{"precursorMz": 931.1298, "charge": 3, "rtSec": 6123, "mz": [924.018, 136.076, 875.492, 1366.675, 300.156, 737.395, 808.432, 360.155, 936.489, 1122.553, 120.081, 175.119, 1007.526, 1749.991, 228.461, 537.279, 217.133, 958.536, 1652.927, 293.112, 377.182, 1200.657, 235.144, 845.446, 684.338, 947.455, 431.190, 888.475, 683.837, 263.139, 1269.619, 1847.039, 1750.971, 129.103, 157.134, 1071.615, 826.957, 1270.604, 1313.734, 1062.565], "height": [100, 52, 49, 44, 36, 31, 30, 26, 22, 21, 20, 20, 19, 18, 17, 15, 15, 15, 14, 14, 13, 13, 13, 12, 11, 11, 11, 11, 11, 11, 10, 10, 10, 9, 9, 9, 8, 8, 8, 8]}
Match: YVNLGLCSLVYEAPFDAQASLYQAR
Estimated confidence: 99%
Could also be: -
Molecular formula: C127H191N31O38S
Theoretical neutral mass: 2790.3687 Da
Matched intensity: 51%
Cleavages seen: 12 of 24
Labelled peaks: immonium F at 120.081 | immonium Y at 136.076 | y1 at 175.119 | a2 at 235.144 | b2 at 263.139 | internal-YE at 293.112 | b3-NH3 at 360.155 | b3 at 377.182 | internal-APFD at 431.190 | y4 at 537.279 | y12++ at 683.837 | y12++ 13C at 684.338 | y6 at 737.395 | y7 at 808.432 | y8 at 936.489 | y9 at 1007.526 | b10 at 1062.565 | y10 at 1122.553 | y11 at 1269.619 | y12 at 1366.675

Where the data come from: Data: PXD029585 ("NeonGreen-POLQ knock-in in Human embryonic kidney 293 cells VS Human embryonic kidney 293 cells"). Species of origin: Homo sapiens. Pull-down of endogenously NeonGreen-tagged DNA polymerase theta (Polθ) from nuclear extracts of HEK-293T knock-in cells to identify its binding partners, compared with the same beads incubated in extracts of untagged parental HEK cells. The study addresses how Polθ repairs DNA double-strand breaks in mitosis and interacts with homologous recombination proteins; three independent experiments were analysed. The sample: strain: HEK-293T; material: nuclear extract; extract: mNeonGreen-Trap immunoprecipitation. Digested with trypsin. The instrument in this experiment was Orbitrap Exploris 480; ions were fragmented by HCD.